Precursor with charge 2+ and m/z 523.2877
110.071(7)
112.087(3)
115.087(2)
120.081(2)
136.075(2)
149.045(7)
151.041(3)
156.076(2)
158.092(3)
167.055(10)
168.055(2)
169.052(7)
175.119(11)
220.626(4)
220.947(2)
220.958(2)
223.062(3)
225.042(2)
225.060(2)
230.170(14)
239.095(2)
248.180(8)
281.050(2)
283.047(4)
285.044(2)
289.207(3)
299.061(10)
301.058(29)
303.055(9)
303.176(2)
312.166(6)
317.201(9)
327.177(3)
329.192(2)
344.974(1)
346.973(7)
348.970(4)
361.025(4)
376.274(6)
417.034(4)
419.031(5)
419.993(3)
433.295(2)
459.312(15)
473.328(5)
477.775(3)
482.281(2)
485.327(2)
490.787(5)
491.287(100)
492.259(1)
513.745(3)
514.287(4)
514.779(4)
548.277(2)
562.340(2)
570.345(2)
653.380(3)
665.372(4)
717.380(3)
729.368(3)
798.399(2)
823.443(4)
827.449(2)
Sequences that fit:
1) [TMT6plex]-SPVGM[Oxidation]PGR | strong
Mods: a TMT 6/10/11-plex tag on the N-terminus and oxidation on M5; Elemental formula: C41[13C]4H77N12[15N]O13S; Precursor neutral mass: 1044.561 Da
Interpreted peaks:
  112.087 imm(R-NH3)
  158.092 y1-NH3+
  175.119 y1+
  230.170 cleaved tag
  289.207 a1+
  312.166 y3-NH3+
  317.201 b1+
  329.192 y3+
  485.327 a3+
  491.287 precursor-CH4SO++
  570.345 b4+
  653.380 b5-CH4SO+
  665.372 y7-CH4SO+
  717.380 b5+
  729.368 y7+

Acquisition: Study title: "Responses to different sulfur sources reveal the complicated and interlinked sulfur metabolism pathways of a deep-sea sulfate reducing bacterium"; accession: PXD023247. organism=Oceanidesulfovibrio marinus. The sample: run type: fraction series; strain: CS1; material: cells. Enzyme used for proteolysis: trypsin. Setup: Q Exactive Plus, HCD.